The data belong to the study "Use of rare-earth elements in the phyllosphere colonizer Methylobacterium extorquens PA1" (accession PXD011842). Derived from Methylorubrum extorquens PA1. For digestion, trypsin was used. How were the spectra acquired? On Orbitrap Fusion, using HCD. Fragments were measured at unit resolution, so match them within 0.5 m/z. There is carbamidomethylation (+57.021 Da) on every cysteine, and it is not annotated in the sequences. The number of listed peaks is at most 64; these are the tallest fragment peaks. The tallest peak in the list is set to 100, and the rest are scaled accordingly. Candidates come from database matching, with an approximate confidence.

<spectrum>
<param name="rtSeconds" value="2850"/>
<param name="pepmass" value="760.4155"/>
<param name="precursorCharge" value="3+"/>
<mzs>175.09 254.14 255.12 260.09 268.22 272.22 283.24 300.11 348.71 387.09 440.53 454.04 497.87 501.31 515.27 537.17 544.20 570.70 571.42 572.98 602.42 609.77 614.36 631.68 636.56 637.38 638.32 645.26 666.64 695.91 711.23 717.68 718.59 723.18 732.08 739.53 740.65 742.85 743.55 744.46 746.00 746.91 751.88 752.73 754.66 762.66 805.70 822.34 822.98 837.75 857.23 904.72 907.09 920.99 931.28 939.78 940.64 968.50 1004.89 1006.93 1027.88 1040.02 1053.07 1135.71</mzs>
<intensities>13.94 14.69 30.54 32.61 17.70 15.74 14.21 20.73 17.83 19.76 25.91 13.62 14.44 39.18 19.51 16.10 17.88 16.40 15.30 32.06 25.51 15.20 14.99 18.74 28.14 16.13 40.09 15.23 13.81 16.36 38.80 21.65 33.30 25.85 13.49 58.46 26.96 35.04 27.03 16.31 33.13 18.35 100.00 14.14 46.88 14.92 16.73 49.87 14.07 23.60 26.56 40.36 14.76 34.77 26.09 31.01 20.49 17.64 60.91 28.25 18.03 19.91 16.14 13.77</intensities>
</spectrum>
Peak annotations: 272.22 is y(2), 440.53 is y(4), 636.56 is y(6), 1006.93 is y(10), 1135.71 is y(11), 711.23 is y(13)²⁺, 723.18 is y(21)³⁺, 572.98 is b(11)²⁺, 751.88 is b(14)²⁺, 822.34 is b(16)²⁺, 614.36 is b(18)³⁺, 1004.89 is b(20)²⁺, 754.66 is prec-H2O³⁺
Ranked matches: {"LATVGFGGRREEVEAAPVPAPR": "highly likely, 90%"}
Mods: none
Precursor mass error: +2.8 ppm
Bond coverage: 8 of 21
Source protein: Cell division protein FtsZ (ftsZ, A0AAX3WBU7)
Residues: 503-524
Order not fixed by the main ion series: A2-R9, R10-E11, V13-E14, P17-V18, P19-A20, P21-R22